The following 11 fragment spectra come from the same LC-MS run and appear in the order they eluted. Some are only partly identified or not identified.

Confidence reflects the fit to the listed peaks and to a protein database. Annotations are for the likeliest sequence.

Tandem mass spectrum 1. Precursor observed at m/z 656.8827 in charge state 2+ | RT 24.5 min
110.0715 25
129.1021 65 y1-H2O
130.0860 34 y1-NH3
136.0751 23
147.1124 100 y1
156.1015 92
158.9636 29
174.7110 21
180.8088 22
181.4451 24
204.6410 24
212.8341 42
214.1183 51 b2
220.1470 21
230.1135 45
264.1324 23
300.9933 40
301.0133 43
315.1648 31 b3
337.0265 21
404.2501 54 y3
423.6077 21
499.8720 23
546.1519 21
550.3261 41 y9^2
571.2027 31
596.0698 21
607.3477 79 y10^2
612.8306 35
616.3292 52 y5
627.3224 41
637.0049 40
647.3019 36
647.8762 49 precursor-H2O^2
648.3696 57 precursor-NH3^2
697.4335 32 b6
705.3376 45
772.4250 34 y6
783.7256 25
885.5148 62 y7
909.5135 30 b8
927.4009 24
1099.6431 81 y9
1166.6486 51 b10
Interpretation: VNTLIRPDGK[Lactyl]K (prob. 90%)
Mass error: -0.2 ppm
Cleavages seen: 8 of 10
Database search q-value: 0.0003
Order taken from the database: P7-D8, G9-K10

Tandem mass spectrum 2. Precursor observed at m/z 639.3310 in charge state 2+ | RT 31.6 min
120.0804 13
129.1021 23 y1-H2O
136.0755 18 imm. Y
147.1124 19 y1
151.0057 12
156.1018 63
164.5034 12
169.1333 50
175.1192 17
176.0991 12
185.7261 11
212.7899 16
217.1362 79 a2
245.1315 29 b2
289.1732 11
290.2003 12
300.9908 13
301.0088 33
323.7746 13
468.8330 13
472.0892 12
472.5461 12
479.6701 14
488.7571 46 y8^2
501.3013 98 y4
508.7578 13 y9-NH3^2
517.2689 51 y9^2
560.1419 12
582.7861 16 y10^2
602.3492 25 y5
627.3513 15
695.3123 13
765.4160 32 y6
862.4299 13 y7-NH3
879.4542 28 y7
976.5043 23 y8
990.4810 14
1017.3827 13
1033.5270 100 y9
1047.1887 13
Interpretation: IMGPNYTPGK[Lactyl]K (prob. 80%)

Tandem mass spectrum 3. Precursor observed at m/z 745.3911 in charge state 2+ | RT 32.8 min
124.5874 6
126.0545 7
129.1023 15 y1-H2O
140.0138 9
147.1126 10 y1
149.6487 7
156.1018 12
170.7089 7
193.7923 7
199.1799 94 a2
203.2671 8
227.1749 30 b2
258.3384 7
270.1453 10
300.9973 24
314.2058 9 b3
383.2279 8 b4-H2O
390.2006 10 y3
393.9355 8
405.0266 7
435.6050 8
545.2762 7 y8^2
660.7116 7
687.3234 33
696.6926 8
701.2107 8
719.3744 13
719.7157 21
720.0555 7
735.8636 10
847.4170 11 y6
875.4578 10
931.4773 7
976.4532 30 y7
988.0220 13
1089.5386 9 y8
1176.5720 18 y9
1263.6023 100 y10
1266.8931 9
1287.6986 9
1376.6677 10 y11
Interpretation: IISSIEQK[Lactyl]EENK (prob. 90%)
Mass error: +0.3 ppm
Cleavages seen: 8 of 11
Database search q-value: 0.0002
Order taken from the database: Q7-E9, E10-N11

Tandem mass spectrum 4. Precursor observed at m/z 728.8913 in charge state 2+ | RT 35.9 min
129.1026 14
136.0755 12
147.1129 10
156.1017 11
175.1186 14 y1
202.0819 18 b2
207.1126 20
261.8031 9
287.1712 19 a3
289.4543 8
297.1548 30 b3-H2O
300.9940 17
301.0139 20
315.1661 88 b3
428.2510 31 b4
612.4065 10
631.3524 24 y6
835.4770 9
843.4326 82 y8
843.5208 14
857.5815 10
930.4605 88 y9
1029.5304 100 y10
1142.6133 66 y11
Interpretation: NSIIVSPDAGGAK[Lactyl]R (prob. 85%)
Mass error: -0.1 ppm
Cleavages seen: 7 of 13
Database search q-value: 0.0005
Order taken from the database: N1-S2, P7-D8, A9-K13

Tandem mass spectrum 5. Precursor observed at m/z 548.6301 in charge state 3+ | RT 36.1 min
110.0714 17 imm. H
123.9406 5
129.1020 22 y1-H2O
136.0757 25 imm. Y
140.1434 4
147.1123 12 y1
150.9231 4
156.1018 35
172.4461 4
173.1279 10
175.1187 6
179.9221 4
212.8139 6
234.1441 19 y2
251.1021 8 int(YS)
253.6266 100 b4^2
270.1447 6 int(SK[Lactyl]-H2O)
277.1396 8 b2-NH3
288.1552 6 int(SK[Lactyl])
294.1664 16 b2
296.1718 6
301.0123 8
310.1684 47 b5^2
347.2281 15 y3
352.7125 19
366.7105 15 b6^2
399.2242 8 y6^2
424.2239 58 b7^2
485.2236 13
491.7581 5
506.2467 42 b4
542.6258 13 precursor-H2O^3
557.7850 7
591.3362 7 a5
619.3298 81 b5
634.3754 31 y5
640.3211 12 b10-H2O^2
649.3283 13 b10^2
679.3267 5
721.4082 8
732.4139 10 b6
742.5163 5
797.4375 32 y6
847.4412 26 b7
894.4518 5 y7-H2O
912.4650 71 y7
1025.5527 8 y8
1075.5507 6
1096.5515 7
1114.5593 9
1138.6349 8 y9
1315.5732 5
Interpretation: HRPDLIDYSK[Lactyl]LSK (prob. 75%)

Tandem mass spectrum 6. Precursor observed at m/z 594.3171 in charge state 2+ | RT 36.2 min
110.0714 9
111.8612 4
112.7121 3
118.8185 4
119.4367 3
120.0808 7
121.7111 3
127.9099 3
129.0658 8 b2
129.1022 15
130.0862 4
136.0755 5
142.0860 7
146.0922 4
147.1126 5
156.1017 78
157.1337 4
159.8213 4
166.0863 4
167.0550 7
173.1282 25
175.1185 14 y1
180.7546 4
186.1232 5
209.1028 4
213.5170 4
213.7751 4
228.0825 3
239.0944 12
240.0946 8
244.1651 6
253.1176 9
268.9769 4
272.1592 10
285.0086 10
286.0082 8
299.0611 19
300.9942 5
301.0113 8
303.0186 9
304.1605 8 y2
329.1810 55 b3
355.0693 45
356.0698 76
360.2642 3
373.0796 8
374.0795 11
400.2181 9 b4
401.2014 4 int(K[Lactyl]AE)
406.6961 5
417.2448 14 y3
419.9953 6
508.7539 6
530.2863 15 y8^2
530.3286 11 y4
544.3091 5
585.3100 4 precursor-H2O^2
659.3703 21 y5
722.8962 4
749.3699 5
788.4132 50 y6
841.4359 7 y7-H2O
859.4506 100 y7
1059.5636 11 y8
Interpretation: GAK[Lactyl]AEEILER (prob. 90%)
Mass error: +0.2 ppm
Cleavages seen: 8 of 9
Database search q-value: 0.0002
Order taken from the database: G1-A2

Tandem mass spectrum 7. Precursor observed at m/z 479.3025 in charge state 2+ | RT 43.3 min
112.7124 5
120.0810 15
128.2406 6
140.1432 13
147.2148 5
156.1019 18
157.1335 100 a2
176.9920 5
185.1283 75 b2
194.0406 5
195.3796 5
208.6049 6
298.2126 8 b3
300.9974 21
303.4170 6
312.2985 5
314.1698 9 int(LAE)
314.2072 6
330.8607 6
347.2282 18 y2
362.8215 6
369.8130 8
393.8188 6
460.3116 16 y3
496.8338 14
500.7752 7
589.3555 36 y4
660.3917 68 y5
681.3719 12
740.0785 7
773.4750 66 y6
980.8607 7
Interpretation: ALLAELKK[Lactyl] (prob. 60%); or ALLAELK[Lactyl]K (prob. 30%)
Same sequence; the site is what is uncertain.

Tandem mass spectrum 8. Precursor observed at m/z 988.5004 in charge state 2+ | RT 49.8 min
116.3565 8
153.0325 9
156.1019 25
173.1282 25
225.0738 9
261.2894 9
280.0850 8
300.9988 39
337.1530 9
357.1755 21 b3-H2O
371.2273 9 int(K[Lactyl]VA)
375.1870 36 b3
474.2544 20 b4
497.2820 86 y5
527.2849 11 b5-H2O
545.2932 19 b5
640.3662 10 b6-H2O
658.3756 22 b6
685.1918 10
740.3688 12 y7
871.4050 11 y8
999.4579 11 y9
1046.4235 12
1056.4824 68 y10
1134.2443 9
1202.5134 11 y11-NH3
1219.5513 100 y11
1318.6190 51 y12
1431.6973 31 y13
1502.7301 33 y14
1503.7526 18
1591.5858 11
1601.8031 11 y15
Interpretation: SSK[Lactyl]VALVYGQMNEPPGAR (prob. 90%)
Mass error: +1.5 ppm
Cleavages seen: 10 of 17
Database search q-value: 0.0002
Order taken from the database: S1-K3, N12-E13, P14-R18

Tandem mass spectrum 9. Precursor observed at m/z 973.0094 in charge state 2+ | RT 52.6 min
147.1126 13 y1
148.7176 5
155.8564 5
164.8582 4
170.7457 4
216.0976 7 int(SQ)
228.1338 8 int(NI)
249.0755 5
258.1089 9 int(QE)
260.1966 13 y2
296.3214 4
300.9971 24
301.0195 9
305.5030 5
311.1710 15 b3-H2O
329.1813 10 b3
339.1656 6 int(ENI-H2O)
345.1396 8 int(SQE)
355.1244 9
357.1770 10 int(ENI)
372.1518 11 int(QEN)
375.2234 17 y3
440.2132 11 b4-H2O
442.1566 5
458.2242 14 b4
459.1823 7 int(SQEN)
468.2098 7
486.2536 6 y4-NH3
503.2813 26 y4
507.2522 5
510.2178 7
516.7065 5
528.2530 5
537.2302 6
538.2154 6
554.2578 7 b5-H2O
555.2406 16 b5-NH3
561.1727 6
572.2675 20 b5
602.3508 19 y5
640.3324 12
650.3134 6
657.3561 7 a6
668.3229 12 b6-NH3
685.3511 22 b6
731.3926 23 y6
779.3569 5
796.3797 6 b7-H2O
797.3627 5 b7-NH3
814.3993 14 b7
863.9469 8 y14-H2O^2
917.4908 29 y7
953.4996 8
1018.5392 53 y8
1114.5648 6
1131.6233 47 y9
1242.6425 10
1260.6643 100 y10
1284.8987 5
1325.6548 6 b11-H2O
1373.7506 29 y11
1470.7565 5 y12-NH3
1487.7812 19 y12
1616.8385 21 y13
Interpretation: LSQENIELTK[Carboxymethyl]EVQDLK (prob. 75%)

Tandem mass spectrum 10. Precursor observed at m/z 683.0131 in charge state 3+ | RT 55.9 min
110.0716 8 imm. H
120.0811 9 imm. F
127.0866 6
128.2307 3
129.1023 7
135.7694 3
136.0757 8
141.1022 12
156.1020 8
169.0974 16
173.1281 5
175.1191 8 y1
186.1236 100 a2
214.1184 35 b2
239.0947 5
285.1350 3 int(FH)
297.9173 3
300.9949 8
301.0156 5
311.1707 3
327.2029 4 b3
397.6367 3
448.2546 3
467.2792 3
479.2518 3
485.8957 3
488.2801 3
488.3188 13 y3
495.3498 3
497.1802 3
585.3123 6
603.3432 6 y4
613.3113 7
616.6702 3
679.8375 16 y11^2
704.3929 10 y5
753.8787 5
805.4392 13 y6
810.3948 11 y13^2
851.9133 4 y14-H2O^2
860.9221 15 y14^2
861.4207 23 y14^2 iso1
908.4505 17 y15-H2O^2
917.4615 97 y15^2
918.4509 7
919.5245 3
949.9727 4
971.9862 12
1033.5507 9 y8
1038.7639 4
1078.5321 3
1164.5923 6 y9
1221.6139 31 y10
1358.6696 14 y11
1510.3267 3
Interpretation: NVLTNFHGMDLTTDK[Lactyl]LR (prob. 90%)
Mass error: -1.4 ppm
Cleavages seen: 12 of 16
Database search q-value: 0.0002
Order taken from the database: N1-V2, N5-F6, D10-L11, K15-L16

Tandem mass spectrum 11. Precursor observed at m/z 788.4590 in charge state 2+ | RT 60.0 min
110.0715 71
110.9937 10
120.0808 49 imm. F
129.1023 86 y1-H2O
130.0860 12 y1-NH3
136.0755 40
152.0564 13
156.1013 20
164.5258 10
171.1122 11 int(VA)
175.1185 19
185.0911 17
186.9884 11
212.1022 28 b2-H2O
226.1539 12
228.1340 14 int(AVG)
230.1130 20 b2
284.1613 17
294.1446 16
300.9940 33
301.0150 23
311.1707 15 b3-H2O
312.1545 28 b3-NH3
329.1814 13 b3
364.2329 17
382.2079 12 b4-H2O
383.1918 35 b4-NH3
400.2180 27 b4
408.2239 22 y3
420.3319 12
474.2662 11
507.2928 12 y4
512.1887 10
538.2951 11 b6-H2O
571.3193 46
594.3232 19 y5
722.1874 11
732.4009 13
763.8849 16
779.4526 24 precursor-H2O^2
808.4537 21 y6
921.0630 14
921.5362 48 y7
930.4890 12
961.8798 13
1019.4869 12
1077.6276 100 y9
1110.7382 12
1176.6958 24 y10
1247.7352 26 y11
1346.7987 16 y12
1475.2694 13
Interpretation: QTVAVGVIK[hydroxyisobutyryl]SVNFK (prob. 90%)
Mass error: +0.2 ppm
Cleavages seen: 9 of 13
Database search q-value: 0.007
Order taken from the database: Q1-T2, G6-V7, N12-K14

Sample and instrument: Taxon: Frankliniella sp. BIOUG14947-G11. Survey of lysine lactylation across the proteome of the western flower thrips, a vector of plant viruses. Whole thrips proteins were digested and lactylated peptides were enriched with an anti-lactyllysine antibody; there are no experimental groups. Sample conditions: material: whole insect; extract: anti-lactyllysine immunoaffinity enrichment. Protease: trypsin. Precursors were fragmented using HCD; instrument: Q Exactive HF.